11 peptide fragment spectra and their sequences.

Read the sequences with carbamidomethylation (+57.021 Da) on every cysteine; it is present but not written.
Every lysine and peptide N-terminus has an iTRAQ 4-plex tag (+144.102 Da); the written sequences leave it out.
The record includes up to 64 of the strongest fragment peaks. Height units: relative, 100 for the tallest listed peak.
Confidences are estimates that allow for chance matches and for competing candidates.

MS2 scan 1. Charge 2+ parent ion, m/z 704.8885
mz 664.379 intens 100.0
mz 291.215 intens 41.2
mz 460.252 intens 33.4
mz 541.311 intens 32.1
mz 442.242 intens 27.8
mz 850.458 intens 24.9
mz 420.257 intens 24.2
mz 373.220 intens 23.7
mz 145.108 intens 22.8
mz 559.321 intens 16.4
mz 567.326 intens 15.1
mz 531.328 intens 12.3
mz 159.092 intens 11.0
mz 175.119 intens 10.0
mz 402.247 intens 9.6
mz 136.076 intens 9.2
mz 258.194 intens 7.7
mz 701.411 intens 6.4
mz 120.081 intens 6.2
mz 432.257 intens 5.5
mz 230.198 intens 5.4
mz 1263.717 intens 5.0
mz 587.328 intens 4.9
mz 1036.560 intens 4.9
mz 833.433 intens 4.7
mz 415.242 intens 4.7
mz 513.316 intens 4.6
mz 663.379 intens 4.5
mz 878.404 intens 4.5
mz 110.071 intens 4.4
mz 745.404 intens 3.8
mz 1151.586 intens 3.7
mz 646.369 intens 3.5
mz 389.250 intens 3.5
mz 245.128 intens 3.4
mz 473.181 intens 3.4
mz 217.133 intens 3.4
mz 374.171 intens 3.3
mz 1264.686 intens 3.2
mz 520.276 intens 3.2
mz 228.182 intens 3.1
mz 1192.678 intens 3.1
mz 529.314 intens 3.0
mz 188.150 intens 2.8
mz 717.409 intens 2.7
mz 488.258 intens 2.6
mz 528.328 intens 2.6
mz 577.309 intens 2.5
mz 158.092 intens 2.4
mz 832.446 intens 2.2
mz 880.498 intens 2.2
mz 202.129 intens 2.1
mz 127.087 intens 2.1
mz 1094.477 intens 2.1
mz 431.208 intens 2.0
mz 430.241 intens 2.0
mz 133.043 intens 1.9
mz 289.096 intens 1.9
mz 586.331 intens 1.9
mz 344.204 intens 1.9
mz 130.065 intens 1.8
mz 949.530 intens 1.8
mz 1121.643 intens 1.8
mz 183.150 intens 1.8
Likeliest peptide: IDSVWPFEK 99%
Mass error: -1.2 ppm
Backbone bonds with an ion: 8 of 8
Interpreted peaks: y1 = 291.22; y2 = 420.26; y3 = 567.33; y4 = 664.38; y5 = 850.46; y6 = 949.53; y7 = 1036.56; y8 = 1151.59; b1 = 258.19; b2 = 373.22; b3 = 460.25; b4 = 559.32; b5 = 745.40; y2-H2O = 402.25; y4-H2O = 646.37; y5-H2O = 832.45; y5-NH3 = 833.43; b3-H2O = 442.24; b4-H2O = 541.31; a1 = 230.20; a3 = 432.26; a4 = 531.33; a5 = 717.41; int. PF-CO = 217.13; int. PF = 245.13; int. PFE = 374.17; int. WPF = 431.21; immonium F = 120.08; immonium W = 159.09; whole tag = 145.11

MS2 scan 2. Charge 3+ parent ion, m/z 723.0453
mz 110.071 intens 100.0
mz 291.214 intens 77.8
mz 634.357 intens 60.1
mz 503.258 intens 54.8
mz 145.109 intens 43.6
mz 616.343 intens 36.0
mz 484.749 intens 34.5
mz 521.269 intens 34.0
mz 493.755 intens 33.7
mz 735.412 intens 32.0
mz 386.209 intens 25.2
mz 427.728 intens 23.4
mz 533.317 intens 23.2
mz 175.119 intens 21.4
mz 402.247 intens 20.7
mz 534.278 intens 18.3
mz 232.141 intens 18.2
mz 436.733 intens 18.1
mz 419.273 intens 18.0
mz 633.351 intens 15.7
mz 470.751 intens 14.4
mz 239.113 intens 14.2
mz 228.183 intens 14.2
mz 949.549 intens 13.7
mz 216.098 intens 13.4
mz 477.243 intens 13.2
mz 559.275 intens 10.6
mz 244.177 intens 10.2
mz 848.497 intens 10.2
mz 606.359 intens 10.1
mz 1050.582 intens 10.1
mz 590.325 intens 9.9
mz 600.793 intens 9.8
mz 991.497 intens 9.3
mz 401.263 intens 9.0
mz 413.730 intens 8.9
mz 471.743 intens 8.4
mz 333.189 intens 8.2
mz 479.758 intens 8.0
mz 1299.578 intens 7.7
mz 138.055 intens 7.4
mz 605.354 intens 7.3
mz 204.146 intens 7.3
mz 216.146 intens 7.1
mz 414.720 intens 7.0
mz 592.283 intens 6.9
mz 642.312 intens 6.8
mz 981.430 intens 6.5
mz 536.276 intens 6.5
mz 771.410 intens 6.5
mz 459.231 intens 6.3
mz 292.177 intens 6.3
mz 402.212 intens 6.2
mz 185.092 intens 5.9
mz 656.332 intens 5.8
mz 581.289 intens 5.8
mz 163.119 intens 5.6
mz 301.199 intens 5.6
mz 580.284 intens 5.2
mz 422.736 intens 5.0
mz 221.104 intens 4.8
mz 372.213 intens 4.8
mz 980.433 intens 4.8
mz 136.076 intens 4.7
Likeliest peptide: STSTLHTNMTTLTTNQK 99%
Mass error: -2.5 ppm
Backbone bonds with an ion: 14 of 16
Interpreted peaks: y1 = 291.21; y2 = 419.27; y3 = 533.32; y5 = 735.41; y6 = 848.50; y7 = 949.55; y8 = 1050.58; b1 = 232.14; b2 = 333.19; b4 = 521.27; b5 = 634.36; b6 = 771.41; b6^2 = 386.21; b7^2 = 436.73; b8^2 = 493.76; b9^2 = 559.28; y2-H2O = 401.26; y2-NH3 = 402.25; b3-H2O = 402.21; b4-H2O = 503.26; b5-H2O = 616.34; b7-H2O^2 = 427.73; b8-H2O^2 = 484.75; b10-H2O^2 = 600.79; a1 = 204.15; a5 = 606.36; int. TN = 216.10; int. HT-H2O = 221.10; int. HT = 239.11; immonium H = 110.07; whole tag = 145.11

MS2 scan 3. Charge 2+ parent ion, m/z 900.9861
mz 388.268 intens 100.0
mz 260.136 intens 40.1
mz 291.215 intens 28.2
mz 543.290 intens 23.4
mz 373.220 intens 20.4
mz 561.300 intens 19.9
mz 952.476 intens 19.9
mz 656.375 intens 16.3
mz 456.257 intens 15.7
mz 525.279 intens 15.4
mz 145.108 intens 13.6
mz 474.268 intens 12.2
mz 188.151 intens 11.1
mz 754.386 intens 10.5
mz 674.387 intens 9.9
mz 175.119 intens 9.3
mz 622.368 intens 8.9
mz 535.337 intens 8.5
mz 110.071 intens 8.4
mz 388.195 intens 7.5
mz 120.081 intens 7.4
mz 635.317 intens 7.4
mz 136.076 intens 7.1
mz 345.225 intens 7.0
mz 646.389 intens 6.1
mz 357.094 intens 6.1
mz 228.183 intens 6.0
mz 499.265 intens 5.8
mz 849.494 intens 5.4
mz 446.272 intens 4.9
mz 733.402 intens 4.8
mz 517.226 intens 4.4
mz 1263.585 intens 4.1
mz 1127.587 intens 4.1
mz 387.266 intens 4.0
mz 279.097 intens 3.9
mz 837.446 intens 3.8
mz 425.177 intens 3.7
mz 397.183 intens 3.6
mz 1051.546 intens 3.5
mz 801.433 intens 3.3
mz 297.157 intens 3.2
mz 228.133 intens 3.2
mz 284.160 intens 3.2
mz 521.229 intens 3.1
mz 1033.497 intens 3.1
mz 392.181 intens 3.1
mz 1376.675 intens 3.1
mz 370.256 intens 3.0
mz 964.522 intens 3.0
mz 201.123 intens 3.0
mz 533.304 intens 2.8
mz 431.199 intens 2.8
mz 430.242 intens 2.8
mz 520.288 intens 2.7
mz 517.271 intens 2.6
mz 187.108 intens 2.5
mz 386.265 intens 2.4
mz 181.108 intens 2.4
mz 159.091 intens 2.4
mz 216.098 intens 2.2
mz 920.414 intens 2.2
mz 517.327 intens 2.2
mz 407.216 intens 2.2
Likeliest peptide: DLTSLYDVQSFPK 99%
Mass error: +1.5 ppm
Backbone bonds with an ion: 12 of 12
Interpreted peaks: y1 = 291.22; y2 = 388.27; y3 = 535.34; y4 = 622.37; y6 = 849.49; y7 = 964.52; y8 = 1127.59; b1 = 260.14; b2 = 373.22; b3 = 474.27; b4 = 561.30; b5 = 674.39; b6 = 837.45; b7 = 952.48; b8 = 1051.55; y2-H2O = 370.26; y3-H2O = 517.33; y5-NH3 = 733.40; b3-H2O = 456.26; b4-H2O = 543.29; b5-H2O = 656.38; a2 = 345.23; a3 = 446.27; a4 = 533.30; a5 = 646.39; int. SL = 201.12; int. QS = 216.10; int. VQ = 228.13; int. YD = 279.10; int. LYD = 392.18; immonium F = 120.08; immonium Y = 136.08; whole tag = 145.11

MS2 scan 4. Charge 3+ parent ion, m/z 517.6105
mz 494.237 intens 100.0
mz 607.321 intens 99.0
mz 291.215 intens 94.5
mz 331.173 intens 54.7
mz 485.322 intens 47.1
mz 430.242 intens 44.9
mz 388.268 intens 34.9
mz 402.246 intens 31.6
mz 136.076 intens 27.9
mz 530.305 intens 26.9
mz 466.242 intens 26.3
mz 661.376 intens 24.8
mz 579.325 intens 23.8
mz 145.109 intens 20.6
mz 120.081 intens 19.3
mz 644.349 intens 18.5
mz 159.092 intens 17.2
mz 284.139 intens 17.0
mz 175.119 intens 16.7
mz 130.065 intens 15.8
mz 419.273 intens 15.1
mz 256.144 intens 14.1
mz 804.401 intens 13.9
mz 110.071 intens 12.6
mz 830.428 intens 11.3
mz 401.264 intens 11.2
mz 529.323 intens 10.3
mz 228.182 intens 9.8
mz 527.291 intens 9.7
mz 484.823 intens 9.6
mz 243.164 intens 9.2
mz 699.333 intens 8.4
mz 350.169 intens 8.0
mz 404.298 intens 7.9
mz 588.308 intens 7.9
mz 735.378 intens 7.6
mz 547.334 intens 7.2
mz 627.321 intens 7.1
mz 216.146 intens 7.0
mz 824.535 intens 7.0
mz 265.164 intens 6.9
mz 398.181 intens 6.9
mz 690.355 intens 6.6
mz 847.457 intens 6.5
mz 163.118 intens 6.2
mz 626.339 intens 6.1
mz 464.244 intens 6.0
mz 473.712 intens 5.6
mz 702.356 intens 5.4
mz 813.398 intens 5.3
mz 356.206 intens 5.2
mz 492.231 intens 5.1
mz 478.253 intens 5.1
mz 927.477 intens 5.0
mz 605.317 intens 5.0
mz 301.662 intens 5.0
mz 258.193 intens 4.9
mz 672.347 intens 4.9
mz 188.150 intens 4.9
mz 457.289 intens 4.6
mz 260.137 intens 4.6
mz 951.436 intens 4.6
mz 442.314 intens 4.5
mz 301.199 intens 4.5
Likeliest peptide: ADYLPWNQQK 99%
Mass error: -2.3 ppm
Backbone bonds with an ion: 9 of 9
Interpreted peaks: y1 = 291.22; y2 = 419.27; y3 = 547.33; y4 = 661.38; y5 = 847.46; b1 = 216.15; b2 = 331.17; b3 = 494.24; b4 = 607.32; y2-H2O = 401.26; y2-NH3 = 402.25; y3-H2O = 529.32; y3-NH3 = 530.31; y4-NH3 = 644.35; y5-NH3 = 830.43; y6-NH3 = 927.48; y6-NH3^2 = 464.24; a1 = 188.15; a3 = 466.24; a4 = 579.33; int. PW-CO = 256.14; int. PW = 284.14; int. PWN = 398.18; immonium Y = 136.08; immonium W = 159.09; whole tag = 145.11

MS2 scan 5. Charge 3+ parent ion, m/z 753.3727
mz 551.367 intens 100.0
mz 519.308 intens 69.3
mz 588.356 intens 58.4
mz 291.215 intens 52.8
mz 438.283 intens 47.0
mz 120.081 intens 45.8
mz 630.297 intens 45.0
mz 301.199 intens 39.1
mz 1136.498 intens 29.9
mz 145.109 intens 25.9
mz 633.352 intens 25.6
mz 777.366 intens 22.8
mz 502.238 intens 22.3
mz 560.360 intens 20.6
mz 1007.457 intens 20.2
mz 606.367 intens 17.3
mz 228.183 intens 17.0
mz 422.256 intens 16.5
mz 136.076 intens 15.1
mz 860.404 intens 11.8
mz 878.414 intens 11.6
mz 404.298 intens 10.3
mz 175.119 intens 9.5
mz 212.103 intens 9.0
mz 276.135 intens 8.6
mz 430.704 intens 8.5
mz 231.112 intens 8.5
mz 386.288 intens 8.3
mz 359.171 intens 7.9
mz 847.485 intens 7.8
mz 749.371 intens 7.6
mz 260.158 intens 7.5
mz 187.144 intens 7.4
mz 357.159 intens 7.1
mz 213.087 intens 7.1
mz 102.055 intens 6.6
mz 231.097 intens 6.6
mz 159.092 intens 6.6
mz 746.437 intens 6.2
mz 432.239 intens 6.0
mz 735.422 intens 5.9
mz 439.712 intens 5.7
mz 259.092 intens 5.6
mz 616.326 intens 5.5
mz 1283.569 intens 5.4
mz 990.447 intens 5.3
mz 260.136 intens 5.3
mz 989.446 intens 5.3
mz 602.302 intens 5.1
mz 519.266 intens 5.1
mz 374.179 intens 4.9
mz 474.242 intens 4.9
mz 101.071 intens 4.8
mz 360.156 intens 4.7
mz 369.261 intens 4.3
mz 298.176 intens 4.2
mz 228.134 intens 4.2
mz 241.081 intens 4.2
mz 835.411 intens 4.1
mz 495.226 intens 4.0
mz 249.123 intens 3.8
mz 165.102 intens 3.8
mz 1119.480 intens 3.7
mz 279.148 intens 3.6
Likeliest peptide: DGGQQFTEEFQTLNPMK 99%
Mass error: +1.5 ppm
Backbone bonds with an ion: 15 of 16
Interpreted peaks: y1 = 291.22; y2 = 422.26; y3 = 519.31; y3^2 = 260.16; y4 = 633.35; y5 = 746.44; y6 = 847.49; b1 = 260.14; b3 = 374.18; b4 = 502.24; b5 = 630.30; b6 = 777.37; b7 = 878.41; b8 = 1007.46; b9 = 1136.50; b10 = 1283.57; y4-NH3 = 616.33; b7-H2O = 860.40; b8-H2O = 989.45; b9-NH3 = 1119.48; a4 = 474.24; a5 = 602.30; a6 = 749.37; int. NP = 212.10; int. TE-H2O = 213.09; int. LN = 228.13; int. TE = 231.10; int. FT-H2O = 231.11; int. EE-H2O = 241.08; int. FT = 249.12; int. EE = 259.09; int. QF = 276.14; immonium Q = 101.07; immonium E = 102.06; immonium F = 120.08; whole tag = 145.11; b8-H2O iso1 = 990.45

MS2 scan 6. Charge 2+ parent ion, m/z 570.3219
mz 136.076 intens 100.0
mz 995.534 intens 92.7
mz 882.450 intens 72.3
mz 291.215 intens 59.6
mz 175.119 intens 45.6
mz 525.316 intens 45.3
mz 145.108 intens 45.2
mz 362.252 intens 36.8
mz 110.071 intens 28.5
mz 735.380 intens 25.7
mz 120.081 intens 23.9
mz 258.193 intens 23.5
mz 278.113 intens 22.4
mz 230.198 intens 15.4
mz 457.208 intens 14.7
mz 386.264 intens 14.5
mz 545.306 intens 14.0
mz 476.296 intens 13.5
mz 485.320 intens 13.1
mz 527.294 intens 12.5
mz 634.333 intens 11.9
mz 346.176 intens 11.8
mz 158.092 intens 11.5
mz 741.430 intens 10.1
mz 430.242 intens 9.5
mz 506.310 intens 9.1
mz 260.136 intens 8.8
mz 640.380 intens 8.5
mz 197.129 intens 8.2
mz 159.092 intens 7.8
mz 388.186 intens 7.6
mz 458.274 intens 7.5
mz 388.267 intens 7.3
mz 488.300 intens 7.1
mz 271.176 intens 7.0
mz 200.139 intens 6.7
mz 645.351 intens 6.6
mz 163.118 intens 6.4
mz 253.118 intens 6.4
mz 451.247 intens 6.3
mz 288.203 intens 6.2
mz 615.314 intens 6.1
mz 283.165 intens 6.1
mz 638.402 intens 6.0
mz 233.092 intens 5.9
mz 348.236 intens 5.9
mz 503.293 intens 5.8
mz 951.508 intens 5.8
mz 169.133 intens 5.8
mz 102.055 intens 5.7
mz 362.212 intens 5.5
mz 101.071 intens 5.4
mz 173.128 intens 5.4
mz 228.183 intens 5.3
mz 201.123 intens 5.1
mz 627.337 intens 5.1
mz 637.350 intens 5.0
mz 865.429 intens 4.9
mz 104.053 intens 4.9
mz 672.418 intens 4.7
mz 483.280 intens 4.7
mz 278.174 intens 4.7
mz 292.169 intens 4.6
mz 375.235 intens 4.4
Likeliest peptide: LFTMQSLR 99%
Mass error: +0.2 ppm
Backbone bonds with an ion: 7 of 7
Interpreted peaks: y1 = 175.12; y2 = 288.20; y3 = 375.24; y4 = 503.29; y5 = 634.33; y6 = 735.38; y7 = 882.45; b1 = 258.19; b3 = 506.31; b4 = 637.35; y1-NH3 = 158.09; y2-NH3 = 271.18; y7-NH3 = 865.43; b3-H2O = 488.30; a1 = 230.20; immonium Q = 101.07; immonium M = 104.05; immonium F = 120.08; whole tag = 145.11

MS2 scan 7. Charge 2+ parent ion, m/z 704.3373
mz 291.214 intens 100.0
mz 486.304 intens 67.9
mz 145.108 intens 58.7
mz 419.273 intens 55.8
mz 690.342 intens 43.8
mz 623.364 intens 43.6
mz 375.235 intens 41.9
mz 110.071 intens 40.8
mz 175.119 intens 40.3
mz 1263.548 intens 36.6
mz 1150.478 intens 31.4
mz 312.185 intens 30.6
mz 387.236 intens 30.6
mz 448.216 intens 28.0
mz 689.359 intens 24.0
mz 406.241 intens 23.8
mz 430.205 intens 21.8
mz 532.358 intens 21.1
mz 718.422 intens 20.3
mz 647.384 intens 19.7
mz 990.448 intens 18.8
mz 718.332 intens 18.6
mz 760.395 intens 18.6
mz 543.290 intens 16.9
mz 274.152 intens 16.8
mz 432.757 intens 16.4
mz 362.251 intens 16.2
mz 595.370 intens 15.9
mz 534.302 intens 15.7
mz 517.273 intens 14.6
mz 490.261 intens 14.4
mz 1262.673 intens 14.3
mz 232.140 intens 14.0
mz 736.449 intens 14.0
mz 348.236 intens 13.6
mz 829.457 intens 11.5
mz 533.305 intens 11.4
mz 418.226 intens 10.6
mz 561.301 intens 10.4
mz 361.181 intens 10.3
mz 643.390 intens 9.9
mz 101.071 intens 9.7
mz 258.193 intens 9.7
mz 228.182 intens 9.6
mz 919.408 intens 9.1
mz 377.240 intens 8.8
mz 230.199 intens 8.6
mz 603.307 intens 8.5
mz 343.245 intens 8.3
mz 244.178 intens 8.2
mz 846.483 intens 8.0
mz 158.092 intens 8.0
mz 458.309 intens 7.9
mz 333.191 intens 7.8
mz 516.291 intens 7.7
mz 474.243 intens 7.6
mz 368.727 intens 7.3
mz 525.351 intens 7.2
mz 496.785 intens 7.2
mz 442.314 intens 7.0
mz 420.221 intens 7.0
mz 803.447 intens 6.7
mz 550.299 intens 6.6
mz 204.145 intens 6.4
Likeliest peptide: LCANDAEDSLR 99%
Mass error: +1.3 ppm
Backbone bonds with an ion: 8 of 10
Interpreted peaks: y1 = 175.12; y3 = 375.24; y4 = 490.26; y6 = 690.34; y8 = 919.41; y9 = 990.45; y10 = 1150.48; b1 = 258.19; b2 = 418.23; b4 = 603.31; b5 = 718.33; y1-NH3 = 158.09; a1 = 230.20; whole tag = 145.11

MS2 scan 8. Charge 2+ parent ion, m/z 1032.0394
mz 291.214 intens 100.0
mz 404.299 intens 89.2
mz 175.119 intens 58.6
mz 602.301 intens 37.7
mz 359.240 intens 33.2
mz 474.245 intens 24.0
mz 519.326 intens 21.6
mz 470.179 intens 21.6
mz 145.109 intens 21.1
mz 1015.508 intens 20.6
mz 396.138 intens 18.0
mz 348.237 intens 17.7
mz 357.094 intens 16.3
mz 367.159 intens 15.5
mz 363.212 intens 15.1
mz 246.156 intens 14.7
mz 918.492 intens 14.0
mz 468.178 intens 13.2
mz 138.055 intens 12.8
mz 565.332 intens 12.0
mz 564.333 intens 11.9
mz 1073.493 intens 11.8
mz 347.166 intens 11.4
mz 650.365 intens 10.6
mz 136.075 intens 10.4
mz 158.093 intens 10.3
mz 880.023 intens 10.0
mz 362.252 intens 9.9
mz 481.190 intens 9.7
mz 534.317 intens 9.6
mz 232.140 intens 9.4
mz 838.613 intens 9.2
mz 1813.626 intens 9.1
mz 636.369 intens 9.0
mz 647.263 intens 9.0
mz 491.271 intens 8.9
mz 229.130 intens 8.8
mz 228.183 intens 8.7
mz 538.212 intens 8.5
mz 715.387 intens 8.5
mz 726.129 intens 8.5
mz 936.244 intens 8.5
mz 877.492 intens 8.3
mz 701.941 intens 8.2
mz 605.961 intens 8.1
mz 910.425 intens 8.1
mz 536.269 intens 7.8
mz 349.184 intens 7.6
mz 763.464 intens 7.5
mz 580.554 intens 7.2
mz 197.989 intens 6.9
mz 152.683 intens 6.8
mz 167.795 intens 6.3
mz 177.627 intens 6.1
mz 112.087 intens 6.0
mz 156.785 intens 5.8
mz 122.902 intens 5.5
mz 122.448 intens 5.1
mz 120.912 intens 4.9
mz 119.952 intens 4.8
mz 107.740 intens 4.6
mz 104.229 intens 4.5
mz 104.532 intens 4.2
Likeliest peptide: SNQQLENDLNLMDIK 99%
Mass error: +1.7 ppm
Backbone bonds with an ion: 10 of 14
Interpreted peaks: y1 = 291.21; y2 = 404.30; y3 = 519.33; y4 = 650.37; y6 = 877.49; b1 = 232.14; b3 = 474.25; b4 = 602.30; b5 = 715.39; b8 = 1073.49; whole tag = 145.11

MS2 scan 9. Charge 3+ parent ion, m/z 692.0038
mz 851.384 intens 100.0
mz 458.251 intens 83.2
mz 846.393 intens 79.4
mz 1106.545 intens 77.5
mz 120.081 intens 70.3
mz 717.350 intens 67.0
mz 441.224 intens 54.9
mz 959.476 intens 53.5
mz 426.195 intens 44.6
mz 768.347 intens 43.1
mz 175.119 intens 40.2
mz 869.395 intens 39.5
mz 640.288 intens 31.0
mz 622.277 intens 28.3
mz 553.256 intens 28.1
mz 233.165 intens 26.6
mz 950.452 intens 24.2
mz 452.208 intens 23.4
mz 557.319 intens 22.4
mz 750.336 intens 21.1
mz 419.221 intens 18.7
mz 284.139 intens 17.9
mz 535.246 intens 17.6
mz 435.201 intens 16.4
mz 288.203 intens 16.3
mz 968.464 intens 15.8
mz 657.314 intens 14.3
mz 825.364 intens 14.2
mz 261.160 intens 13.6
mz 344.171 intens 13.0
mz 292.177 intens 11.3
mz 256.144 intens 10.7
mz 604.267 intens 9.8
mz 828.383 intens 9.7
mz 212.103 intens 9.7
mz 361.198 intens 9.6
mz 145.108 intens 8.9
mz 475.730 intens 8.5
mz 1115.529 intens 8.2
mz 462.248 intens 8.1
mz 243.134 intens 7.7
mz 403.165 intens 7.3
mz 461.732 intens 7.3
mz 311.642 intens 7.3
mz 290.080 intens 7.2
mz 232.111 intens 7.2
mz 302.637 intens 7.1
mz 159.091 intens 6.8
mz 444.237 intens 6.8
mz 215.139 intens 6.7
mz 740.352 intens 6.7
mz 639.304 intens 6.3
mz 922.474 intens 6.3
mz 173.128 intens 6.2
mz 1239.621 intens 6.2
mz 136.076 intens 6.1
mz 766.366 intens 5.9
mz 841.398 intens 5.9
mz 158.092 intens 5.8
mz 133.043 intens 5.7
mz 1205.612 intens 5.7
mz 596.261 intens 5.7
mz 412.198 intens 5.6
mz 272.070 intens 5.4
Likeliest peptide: FCTSQTVFLECVPWR 99%
Mass error: -1.8 ppm
Backbone bonds with an ion: 14 of 14
Interpreted peaks: y1 = 175.12; y2 = 361.20; y3 = 458.25; y4 = 557.32; y5 = 717.35; y6 = 846.39; y7 = 959.48; y8 = 1106.55; y9 = 1205.61; b1 = 292.18; b2 = 452.21; b3 = 553.26; b4 = 640.29; b5 = 768.35; b6 = 869.40; b7 = 968.46; b8 = 1115.53; y1-NH3 = 158.09; y2-NH3 = 344.17; y3-NH3 = 441.22; y6-H2O = 828.38; b3-H2O = 535.25; b4-H2O = 622.28; b5-H2O = 750.34; b6-H2O = 851.38; b7-H2O = 950.45; a5 = 740.35; a6 = 841.40; int. LE-CO = 215.14; int. FL-CO = 233.17; int. LE = 243.13; int. PW-CO = 256.14; int. FL = 261.16; int. EC-H2O = 272.07; int. PW = 284.14; int. EC = 290.08; int. LEC = 403.17; immonium F = 120.08; immonium C(cam) = 133.04; immonium W = 159.09; whole tag = 145.11

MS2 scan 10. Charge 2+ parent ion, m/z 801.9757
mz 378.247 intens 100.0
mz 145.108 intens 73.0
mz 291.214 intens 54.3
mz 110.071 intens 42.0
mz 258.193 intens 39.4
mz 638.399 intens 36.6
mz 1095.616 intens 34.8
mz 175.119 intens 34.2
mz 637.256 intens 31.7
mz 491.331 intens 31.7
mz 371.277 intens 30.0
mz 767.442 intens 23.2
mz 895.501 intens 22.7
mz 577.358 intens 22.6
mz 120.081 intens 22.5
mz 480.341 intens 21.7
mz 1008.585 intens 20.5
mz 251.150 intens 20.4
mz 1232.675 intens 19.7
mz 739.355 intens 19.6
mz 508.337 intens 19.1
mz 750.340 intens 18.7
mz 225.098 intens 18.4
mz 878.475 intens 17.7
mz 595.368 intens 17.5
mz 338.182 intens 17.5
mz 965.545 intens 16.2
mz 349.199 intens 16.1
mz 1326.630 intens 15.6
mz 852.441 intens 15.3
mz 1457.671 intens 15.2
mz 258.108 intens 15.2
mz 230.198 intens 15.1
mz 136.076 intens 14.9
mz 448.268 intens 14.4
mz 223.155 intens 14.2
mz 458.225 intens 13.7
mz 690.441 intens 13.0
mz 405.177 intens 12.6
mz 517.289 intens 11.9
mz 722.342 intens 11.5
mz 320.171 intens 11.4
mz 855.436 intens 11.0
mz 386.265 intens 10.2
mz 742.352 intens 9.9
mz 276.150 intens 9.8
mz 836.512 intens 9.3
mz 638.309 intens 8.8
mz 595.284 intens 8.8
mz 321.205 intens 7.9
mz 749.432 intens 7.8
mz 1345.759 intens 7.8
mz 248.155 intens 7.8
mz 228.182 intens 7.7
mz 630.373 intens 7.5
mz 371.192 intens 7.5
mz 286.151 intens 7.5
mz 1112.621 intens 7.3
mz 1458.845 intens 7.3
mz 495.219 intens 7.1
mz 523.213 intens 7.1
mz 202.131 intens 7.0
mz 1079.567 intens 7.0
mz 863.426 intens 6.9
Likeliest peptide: ILHSIQEFISK 99%
Mass error: -1.0 ppm
Backbone bonds with an ion: 10 of 10
Interpreted peaks: y1 = 291.21; y2 = 378.25; y3 = 491.33; y4 = 638.40; y5 = 767.44; y6 = 895.50; y7 = 1008.59; y8 = 1095.62; y9 = 1232.68; y10 = 1345.76; b1 = 258.19; b2 = 371.28; b3 = 508.34; b4 = 595.37; b6 = 836.51; b7 = 965.55; b8 = 1112.62; y5-H2O = 749.43; y6-NH3 = 878.48; b4-H2O = 577.36; b5-H2O = 690.44; a1 = 230.20; a3 = 480.34; int. LH-CO = 223.16; int. HS = 225.10; int. LH = 251.15; int. QE = 258.11; int. LHS-H2O = 320.17; int. LHS = 338.18; int. IQE = 371.19; int. QEF = 405.18; int. SIQE = 458.23; immonium H = 110.07; immonium F = 120.08; whole tag = 145.11

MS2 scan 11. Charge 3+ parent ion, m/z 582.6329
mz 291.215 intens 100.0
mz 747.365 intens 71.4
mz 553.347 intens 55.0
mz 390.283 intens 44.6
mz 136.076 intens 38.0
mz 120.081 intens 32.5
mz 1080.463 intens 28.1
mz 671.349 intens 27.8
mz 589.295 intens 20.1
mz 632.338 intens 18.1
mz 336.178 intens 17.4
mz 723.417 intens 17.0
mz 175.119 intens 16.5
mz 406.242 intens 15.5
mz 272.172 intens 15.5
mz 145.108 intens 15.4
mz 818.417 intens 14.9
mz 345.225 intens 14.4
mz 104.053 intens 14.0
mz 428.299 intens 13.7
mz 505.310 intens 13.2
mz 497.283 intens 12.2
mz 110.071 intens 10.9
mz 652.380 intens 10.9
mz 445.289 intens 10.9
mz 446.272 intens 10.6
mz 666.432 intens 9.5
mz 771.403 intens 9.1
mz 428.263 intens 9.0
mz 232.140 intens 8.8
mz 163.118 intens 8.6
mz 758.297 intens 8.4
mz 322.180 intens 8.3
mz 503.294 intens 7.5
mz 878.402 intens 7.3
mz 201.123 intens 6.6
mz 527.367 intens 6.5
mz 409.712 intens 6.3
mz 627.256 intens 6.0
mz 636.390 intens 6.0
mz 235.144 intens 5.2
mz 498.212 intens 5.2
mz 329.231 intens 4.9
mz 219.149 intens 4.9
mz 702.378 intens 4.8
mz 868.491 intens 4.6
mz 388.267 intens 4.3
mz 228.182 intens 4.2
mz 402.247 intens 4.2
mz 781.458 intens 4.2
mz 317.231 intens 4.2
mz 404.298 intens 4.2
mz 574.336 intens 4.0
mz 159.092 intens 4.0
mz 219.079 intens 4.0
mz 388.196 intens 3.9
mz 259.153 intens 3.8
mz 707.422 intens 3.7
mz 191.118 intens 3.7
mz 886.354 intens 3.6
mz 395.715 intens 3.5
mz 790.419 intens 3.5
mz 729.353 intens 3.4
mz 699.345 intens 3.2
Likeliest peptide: SITGEDMSDIYVK 99%
Mass error: -1.6 ppm
Backbone bonds with an ion: 12 of 12
Interpreted peaks: y1 = 291.22; y2 = 390.28; y3 = 553.35; y4 = 666.43; y5 = 781.46; y6 = 868.49; b1 = 232.14; b2 = 345.23; b3 = 446.27; b4 = 503.29; b5 = 632.34; b6 = 747.37; b7 = 878.40; b9 = 1080.46; b3-H2O = 428.26; b6-H2O = 729.35; a2 = 317.23; int. MS = 219.08; immonium M = 104.05; immonium Y = 136.08; whole tag = 145.11

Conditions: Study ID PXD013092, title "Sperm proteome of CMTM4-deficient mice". The sample analysed here came from Mus musculus. Sample details: material: sperm; itraq mix: Cmtm4 knockout and wild type. Enzymatic digestion was performed using trypsin. The instrument was Q Exactive.